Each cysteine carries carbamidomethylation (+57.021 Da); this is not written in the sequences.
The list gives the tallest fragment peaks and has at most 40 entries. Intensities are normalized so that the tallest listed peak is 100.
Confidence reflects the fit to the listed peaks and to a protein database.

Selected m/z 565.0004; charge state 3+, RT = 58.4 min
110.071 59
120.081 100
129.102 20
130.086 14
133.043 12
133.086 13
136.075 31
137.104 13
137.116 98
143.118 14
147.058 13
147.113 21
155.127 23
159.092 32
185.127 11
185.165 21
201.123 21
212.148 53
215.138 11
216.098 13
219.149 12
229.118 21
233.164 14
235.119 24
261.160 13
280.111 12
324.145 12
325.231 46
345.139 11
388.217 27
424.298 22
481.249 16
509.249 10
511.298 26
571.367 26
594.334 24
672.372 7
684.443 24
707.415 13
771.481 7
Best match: LK(+8.01)ESGAINTSLFVLGK(+8.01), secure, 99%
Theoretical neutral mass: 1691.9793 Da
Mass error: +0.1 ppm
Matched intensity: 48%
Backbone bonds with an ion: 9 of 15
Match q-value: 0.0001
Source protein: Kinesin-like protein KIF22 (KIF22, Q14807)
Residues: 291-306
Organism: Homo sapiens
Precursor neutral mass: 1691.979 Da
Residues the ladder does not order: L1-A6, N8-T9
Matched peaks:
y1 +K(+8.01) 155.127
y2 +G 212.148
y3 +L 325.231
y4 +V 424.298
y5 +F 571.367
y6 +L 684.443
y7 +S 771.481
b6 594.334
b7 +I 707.415
y1-H2O 137.116
internal SGA 216.098
internal ESGA 345.139
imm F 120.081

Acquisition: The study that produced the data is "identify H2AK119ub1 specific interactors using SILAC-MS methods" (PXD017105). Sample source (organism): Homo sapiens. The sample: strain: HEK293T; material: nuclear extract pull-down; extract: mononucleosome pull-down, in-gel digest; bait: H2AK119ub1 mononucleosome and unmodified H2A mononucleosome mixed. Digested with trypsin. Spectra from Q Exactive, fragmentation method HCD.